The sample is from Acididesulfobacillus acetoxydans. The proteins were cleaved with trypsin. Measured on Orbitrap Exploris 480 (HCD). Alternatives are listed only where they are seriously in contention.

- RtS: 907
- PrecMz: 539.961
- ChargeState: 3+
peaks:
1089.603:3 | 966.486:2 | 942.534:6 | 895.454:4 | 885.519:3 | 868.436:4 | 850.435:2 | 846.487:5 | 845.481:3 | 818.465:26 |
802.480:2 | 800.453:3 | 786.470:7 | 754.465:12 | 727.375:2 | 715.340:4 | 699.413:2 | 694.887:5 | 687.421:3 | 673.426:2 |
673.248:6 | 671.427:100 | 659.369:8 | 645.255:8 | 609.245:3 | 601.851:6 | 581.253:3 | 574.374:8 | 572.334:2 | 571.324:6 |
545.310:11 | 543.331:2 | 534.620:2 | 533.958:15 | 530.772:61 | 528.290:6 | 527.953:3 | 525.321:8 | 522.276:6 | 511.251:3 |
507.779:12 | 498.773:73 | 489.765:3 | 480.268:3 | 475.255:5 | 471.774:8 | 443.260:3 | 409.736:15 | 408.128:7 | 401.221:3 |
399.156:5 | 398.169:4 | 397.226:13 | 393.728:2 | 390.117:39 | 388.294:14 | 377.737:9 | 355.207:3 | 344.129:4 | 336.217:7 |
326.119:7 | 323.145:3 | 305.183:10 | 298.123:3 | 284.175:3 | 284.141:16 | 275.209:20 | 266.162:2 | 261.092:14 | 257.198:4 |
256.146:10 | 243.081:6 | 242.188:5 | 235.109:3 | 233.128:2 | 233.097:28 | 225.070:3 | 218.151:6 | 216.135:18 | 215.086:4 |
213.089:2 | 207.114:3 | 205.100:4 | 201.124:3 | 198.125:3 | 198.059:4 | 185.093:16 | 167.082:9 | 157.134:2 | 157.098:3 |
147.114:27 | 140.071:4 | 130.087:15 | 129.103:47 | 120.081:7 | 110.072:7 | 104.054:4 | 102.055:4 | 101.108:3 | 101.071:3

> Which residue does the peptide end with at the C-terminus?
Residue: lysine (K).

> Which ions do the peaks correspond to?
[(147.114, "y1"), (284.175, "y2"), (571.324, "y5"), (699.413, "y6"), (393.728, "y7++"), (885.519, "y8"), (443.260, "y8++"), (942.534, "y9"), (471.774, "y9++"), (1089.603, "y10"), (545.310, "y10++"), (601.851, "y11++"), (659.369, "y12++"), (694.887, "y13++"), (129.103, "y1-H2O"), (130.087, "y1-NH3"), (266.162, "y2-H2O"), (213.089, "b2-NH3"), (398.169, "b4-H2O"), (399.156, "b4-NH3"), (511.251, "b5-H2O"), (715.340, "b7-H2O"), (727.375, "b14-H2O++"), (101.071, "a1"), (533.958, "p-H2O+++"), (101.108, "K immonium"), (110.072, "H immonium"), (120.081, "F immonium")]

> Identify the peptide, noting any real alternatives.
QTADIFGVSKSTVHK
Estimated probability: 0.99
Likely co-fragmented peptide: EMM[Oxidation]PWLKK/2 at m/z 539.78, with b2 261.092, y2 275.209, y3 388.294, b3 408.128, y4 574.374, y5 671.427, y6 818.465